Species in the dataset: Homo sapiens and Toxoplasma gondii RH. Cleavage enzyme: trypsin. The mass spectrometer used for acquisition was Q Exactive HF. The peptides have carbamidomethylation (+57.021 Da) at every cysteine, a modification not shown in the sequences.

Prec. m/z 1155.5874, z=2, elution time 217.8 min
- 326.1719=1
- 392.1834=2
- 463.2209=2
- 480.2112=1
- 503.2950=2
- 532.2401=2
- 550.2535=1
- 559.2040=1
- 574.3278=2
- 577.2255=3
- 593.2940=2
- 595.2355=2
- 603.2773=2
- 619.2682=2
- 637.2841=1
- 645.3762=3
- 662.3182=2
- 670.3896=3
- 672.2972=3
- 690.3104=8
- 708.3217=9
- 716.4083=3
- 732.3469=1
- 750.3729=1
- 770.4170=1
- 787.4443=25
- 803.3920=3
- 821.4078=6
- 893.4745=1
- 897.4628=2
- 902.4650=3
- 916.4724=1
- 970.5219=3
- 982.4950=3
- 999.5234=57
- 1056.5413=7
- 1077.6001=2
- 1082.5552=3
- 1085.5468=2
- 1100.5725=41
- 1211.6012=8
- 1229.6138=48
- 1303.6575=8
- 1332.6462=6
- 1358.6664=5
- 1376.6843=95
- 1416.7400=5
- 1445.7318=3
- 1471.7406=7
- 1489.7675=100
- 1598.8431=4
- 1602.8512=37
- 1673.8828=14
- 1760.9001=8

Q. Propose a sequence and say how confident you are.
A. LDYASSAILFETPDAAAANTLR - 99%

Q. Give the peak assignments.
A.
1489.7675 y14
1376.6843 y13
999.5234 y10
1229.6138 y12
1100.5725 y11
1602.8512 y15
787.4443 y8
1673.8828 y16
708.3217 b7
1211.6012 y12-18
690.3104 b7-18
821.4078 b8
1358.6664 y13-18
803.3920 b8-18
1082.5552 y11-18
645.3762 y6
716.4083 y7
982.4950 y10-17
902.4650 y9
532.2401 b5-18
574.3278 y5
392.1834 b3
619.2682 b6-18
463.2209 b4
503.2950 y4
916.4724 b9-18
637.2841 b6
550.2535 b5
770.4170 y8-17